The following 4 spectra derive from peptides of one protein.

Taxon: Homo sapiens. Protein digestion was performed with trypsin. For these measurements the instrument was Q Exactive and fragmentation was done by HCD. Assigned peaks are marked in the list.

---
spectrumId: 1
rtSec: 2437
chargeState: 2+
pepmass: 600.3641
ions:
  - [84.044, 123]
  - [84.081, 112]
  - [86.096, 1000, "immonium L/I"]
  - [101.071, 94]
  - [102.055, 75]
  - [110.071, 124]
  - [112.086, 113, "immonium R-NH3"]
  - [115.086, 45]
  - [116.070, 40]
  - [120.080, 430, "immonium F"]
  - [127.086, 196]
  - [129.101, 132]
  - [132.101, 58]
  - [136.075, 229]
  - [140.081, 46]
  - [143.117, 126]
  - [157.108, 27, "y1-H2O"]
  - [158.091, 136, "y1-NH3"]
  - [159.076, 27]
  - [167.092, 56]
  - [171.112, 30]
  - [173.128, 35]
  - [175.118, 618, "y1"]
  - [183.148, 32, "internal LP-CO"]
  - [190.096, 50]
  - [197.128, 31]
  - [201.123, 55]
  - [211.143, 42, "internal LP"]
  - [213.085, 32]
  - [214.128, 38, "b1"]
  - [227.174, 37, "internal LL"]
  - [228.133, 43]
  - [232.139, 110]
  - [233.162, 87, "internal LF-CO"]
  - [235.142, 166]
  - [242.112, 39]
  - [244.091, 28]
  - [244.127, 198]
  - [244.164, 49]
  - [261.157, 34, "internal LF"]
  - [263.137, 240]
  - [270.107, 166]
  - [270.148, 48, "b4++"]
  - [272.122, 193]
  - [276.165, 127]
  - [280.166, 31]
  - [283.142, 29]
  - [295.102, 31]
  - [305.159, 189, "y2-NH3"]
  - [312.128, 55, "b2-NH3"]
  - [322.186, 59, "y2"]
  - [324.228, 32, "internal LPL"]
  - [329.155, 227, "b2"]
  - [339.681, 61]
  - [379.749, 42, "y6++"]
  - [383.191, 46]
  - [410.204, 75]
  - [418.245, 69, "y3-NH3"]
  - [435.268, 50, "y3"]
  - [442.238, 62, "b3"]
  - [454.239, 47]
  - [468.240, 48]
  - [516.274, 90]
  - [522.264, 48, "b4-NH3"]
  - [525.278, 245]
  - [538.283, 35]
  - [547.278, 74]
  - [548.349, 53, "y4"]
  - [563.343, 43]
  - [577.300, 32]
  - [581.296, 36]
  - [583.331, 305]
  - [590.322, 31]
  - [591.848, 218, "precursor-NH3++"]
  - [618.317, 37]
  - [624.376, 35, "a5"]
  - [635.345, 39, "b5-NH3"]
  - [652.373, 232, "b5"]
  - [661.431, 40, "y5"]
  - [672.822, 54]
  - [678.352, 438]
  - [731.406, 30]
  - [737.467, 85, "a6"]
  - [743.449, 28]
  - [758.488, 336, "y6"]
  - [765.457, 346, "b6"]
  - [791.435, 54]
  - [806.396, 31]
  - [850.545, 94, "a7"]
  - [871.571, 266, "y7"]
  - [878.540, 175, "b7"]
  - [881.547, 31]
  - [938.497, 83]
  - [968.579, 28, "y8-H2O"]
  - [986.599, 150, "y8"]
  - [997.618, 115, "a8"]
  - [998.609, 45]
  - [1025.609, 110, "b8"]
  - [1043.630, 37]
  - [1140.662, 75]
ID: (cam)-RDLPLLLFR 85%; or another sequence or form 15%

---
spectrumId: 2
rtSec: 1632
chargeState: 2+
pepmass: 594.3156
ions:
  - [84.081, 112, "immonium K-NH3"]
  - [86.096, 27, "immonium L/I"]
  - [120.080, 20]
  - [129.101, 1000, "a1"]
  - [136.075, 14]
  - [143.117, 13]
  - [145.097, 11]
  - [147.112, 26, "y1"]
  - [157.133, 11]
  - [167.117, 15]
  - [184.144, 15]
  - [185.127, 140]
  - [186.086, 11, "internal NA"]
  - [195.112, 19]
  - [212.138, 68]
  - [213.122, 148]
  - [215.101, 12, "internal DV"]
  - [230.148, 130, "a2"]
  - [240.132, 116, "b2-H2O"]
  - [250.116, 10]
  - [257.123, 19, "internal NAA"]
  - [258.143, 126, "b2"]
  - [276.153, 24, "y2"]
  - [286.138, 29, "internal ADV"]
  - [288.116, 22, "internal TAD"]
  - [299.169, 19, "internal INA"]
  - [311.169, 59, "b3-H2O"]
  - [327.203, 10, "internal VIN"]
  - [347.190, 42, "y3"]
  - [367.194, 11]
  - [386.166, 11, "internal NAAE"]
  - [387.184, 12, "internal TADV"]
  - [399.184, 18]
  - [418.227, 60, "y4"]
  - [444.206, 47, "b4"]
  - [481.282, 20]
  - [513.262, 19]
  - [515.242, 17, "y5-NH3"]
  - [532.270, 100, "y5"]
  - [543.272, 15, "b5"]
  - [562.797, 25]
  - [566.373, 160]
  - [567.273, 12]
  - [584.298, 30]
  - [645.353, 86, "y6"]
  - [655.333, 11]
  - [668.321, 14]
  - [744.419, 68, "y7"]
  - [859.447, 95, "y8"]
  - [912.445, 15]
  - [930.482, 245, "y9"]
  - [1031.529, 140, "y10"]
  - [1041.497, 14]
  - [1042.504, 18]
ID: (cam)-VTADVINAAEK 85%; or another sequence or form 15%

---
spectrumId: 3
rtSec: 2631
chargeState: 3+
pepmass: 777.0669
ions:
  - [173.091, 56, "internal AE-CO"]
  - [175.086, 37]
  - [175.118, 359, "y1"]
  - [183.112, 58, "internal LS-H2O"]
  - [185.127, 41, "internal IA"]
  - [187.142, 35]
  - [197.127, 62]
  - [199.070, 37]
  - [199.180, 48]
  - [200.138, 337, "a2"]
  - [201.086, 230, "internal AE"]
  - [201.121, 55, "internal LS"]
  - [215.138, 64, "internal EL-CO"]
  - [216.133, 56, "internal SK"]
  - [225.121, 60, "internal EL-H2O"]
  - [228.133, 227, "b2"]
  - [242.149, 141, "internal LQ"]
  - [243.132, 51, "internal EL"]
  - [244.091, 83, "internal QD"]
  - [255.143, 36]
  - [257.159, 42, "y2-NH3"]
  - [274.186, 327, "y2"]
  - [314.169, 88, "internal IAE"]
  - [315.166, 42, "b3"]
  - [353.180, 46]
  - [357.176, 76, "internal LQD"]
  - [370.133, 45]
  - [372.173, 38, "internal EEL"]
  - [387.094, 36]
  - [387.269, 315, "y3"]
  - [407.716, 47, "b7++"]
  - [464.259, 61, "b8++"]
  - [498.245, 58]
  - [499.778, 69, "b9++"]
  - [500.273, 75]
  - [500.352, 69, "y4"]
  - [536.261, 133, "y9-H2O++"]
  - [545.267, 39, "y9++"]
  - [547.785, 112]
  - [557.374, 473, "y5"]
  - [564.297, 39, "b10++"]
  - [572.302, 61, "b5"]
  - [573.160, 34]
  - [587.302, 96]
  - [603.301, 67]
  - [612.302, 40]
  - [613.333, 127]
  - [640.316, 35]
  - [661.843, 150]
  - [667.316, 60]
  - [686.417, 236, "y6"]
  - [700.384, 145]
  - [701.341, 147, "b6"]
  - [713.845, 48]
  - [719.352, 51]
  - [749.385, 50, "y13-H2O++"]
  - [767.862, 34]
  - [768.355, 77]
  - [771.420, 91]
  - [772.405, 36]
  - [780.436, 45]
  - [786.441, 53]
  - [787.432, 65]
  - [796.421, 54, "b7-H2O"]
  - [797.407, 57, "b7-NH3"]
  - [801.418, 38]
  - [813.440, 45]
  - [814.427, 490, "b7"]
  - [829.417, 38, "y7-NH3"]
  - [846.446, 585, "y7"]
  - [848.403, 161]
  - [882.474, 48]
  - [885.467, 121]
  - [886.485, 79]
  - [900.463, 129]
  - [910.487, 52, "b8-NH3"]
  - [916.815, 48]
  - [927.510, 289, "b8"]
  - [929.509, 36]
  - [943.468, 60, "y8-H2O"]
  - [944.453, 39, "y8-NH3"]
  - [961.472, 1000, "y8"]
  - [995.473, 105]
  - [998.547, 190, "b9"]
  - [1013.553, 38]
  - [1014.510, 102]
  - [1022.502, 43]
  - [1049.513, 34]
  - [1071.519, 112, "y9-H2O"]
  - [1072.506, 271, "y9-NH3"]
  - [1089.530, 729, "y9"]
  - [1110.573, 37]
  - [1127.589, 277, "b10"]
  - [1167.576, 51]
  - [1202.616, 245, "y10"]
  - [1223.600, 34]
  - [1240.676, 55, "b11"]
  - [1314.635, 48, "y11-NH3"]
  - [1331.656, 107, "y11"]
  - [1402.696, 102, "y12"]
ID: NLSKEELIAELQDC(cam)EGLIVR 99%

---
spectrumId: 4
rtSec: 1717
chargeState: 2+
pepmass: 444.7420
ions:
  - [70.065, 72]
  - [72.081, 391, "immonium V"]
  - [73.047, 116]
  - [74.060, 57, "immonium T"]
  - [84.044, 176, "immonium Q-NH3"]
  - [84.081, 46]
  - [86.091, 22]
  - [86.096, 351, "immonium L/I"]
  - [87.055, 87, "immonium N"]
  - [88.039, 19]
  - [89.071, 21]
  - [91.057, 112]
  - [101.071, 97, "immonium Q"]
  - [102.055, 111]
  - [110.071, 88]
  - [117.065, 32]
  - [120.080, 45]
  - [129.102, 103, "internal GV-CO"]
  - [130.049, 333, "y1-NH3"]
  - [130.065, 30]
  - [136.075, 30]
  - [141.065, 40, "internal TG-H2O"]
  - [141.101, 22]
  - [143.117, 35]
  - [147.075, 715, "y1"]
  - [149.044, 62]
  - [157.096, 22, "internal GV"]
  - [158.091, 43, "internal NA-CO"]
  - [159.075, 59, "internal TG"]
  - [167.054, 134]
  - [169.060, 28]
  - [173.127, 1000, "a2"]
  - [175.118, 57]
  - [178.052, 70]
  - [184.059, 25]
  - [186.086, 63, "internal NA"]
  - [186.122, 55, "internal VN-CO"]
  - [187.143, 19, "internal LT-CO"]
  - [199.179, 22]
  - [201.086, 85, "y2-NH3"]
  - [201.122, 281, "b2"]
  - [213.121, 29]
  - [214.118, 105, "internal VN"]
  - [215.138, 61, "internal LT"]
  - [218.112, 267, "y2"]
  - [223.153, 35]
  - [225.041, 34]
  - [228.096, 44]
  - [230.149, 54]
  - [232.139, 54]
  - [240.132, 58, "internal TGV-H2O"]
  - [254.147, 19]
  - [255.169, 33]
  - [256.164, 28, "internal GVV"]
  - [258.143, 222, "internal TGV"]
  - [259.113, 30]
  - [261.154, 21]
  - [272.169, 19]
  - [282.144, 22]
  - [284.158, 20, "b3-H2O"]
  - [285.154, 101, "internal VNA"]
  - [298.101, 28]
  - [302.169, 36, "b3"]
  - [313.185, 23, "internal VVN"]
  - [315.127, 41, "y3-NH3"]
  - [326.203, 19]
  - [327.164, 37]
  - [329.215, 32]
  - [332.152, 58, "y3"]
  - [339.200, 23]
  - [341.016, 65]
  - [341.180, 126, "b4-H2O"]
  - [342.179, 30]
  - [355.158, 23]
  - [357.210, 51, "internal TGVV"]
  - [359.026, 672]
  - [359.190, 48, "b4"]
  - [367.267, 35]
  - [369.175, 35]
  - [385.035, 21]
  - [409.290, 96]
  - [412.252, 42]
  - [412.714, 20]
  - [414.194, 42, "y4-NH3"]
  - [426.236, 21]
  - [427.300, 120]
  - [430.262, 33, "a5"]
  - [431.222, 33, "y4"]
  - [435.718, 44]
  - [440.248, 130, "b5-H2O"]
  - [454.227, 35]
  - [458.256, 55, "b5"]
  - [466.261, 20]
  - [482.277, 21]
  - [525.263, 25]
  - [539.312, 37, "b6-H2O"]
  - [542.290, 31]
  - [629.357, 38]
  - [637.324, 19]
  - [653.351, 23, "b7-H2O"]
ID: SLTGVVNAQ 99%

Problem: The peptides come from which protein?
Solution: D-3-phosphoglycerate dehydrogenase (PHGDH, O43175).

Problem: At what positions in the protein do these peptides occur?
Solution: NLSKEELIAELQDCEGLIVR (35-54), VTADVINAAEK (59-69), SLTGVVNAQ (311-319), RDLPLLLFR (461-469).

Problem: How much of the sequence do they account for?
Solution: 49 out of 533 residues (9%).